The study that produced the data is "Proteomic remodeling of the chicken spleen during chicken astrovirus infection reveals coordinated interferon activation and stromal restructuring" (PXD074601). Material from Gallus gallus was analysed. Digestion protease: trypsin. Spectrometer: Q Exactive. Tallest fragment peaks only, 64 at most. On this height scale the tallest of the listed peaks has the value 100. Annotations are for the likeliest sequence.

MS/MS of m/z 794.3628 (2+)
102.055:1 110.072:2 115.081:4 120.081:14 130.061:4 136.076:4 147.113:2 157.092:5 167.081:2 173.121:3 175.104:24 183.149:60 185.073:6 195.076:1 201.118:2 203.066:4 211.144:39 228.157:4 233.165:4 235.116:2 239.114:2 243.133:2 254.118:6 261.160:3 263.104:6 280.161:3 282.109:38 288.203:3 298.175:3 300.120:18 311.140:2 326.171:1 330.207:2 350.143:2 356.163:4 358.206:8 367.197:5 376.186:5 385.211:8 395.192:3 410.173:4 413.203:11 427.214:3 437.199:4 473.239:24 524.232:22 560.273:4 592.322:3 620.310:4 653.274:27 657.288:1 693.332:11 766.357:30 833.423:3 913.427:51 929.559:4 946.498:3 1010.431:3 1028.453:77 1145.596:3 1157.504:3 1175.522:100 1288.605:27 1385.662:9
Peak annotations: 1175.52 y9, 1028.45 y8, 183.15 internal-PL-CO, 913.43 y7, 211.14 internal-PL, 282.11 b3-H2O, 766.36 y6, 653.27 y5, 1288.61 y10, 473.24 internal-PLFD, 524.23 y4, 300.12 b3, 120.08 immonium F, 413.20 b4, 693.33 y11++, 1385.66 y11, 385.21 a4, 263.10 internal-FD, 376.19 internal-LFD, 410.17 internal-FDF, 437.20 y3, 203.07 b2, 620.31 internal-PLFDF, 233.17 internal-LF-CO, 560.27 b5, 288.20 y2, 1157.50 y9-H2O, 395.19 b4-H2O, 261.16 internal-LF, 298.18 internal-SPL, 243.13 internal-IE, 102.06 immonium E, 657.29 b6-H2O
ID: DSPLFDFIESC[+45.9877]LR (firm)
Mods: methylthio (MMTS) blocking on C11 | Formula: C70H106N16O22S2 | Calculated mass: 1586.7109 Da | Mass error: +0.1 ppm | Neutral mass: 1586.711 Da | Order not shown by the fragments: D1-S2, L12-R13